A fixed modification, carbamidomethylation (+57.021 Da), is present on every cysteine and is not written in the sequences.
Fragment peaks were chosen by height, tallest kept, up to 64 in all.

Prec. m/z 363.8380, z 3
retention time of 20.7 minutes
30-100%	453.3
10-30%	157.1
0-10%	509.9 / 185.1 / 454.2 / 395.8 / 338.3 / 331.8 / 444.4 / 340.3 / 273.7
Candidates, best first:
* ALDDEAHYR (0.99)
Modified residues: none; Chemical formula: C46H68N14O17; Error: +3.2 ppm; Intensity explained: 93%; Bond coverage: 3 of 8; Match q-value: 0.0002; Residues whose order the peaks leave open: D4-R9
Annotated peaks: a2 or y1-H2O (157.1); b2 (185.1); y6^2+ (395.8); y7^2+ (453.3); y8^2+ (509.9)

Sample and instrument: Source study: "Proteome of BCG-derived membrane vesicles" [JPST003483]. The sample was obtained from Mycobacterium tuberculosis variant bovis BCG. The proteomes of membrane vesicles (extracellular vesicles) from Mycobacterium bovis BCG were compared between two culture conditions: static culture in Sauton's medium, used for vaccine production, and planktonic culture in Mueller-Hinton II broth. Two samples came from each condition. Sample details: strain: BCG; material: membrane vesicles; extract: SDS-PAGE in-gel tryptic digest. Protein cleavage by trypsin. Spectra from LTQ Orbitrap Velos Pro. Fragment tolerance: 0.5 m/z.